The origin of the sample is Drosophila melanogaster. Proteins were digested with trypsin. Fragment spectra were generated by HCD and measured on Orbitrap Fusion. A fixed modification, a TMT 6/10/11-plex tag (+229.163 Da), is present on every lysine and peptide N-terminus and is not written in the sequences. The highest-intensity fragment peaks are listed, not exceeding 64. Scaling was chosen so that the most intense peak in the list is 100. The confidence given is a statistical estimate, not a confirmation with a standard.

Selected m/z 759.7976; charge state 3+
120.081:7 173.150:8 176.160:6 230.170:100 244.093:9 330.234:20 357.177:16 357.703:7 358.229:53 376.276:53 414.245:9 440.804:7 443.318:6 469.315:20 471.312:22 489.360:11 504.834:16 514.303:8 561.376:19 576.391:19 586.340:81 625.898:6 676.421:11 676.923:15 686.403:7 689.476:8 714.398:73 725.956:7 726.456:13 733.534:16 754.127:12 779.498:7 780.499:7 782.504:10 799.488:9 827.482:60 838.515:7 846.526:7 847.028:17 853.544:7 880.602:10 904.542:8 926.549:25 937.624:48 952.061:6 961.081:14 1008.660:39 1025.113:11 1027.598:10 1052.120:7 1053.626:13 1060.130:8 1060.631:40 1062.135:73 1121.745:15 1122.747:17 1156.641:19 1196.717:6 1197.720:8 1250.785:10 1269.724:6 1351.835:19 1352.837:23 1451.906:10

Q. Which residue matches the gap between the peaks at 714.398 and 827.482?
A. The interval measures 113.084 and matches leucine or isoleucine (L/I), residue mass 113.084.

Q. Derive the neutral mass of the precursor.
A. 2276.371 Da [(m/z − 1.00728) × 3].

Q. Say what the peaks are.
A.
| m/z | ion |
|---|---|
| 376.276 | y1 |
| 733.534 | y2 |
| 880.602 | y3 |
| 440.804 | y3(2+) |
| 937.624 | y4 |
| 469.315 | y4(2+) |
| 1008.660 | y5 |
| 504.834 | y5(2+) |
| 1121.745 | y6 |
| 561.376 | y6(2+) |
| 1250.785 | y7 |
| 625.898 | y7(2+) |
| 1351.835 | y8 |
| 676.421 | y8(2+) |
| 725.956 | y9(2+) |
| 782.504 | y10(2+) |
| 846.526 | y11(2+) |
| 358.229 | b1 |
| 471.312 | b2 |
| 586.340 | b3 |
| 714.398 | b4 |
| 827.482 | b5 |
| 926.549 | b6 |
| 1027.598 | b7 |
| 1156.641 | b8 |
| 1269.724 | b9 |
| 952.061 | y13-NH3(2+) |
| 330.234 | a1 |
| 443.318 | a2 |
| 686.403 | a4 |
| 799.488 | a5 |
| 754.127 | p-NH3(3+) |
| 244.093 | int. DQ |
| 357.177 | int. LDQ |
| 120.081 | imm. F |
| 230.170 | intact tag |
| 676.923 | y8(2+) M+1 |
| 1122.747 | y6 M+1 |
| 1352.837 | y8 M+1 |

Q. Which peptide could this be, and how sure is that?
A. QLDQLVTELAGFKK, probability 0.99

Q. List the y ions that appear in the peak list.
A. y1, y2, y3, y4, y5, y6, y7, y8, y9, y10 and y11.

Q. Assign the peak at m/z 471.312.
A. The ion observed at m/z 471.312 is b2. It represents the first 2 residues (QL), charge 1+.

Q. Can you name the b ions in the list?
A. b1, b2, b3, b4, b5, b6, b7, b8 and b9.